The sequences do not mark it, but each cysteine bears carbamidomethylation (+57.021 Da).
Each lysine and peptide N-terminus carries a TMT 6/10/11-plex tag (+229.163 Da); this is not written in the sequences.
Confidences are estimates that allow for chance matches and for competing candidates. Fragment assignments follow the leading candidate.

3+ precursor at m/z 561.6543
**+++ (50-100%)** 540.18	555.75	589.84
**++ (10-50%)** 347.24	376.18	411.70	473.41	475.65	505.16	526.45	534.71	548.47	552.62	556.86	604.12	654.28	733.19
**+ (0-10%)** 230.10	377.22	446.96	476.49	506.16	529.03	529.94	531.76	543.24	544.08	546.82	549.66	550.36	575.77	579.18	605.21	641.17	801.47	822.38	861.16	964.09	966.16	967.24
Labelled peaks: 376.18: y1 +K, 505.16: y2 +E, 604.12: y3 +V, 733.19: y4 +E, 861.16: y5 +Q, 552.62: y7 2+ +NE, 579.18: b3 +VLH, 347.24: b4 2+ +N, 822.38: b5 +E, 411.70: b5 2+, 475.65: b6 2+ +Q, 540.18: b7 2+ +E, 589.84: b8 2+ +V, 654.28: b9 2+ +E, 555.75: precursor-H2O 3+, 377.22: y1 iso1, 506.16: y2 iso1, 605.21: y3 iso1
Best match: VLHNEQEVEK (99%)
PTMs: only the fixed ones; Elemental formula: C68[13C]8H125N17[15N]2O23; Error: +0.4 ppm; Explained intensity: 72%; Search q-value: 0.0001; From protein: DNA ligase 3 (Lig3, P97386); Location: 459-468; Species: Mus musculus; Observed mass: 1681.941 Da; Residues the ladder does not order: V1-H3

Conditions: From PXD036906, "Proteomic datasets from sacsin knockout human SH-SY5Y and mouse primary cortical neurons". The sample was taken from Mus musculus. The digest was prepared with trypsin. MS/MS fragmentation: CID. Fragment masses are of low resolution, good to about 0.5 m/z.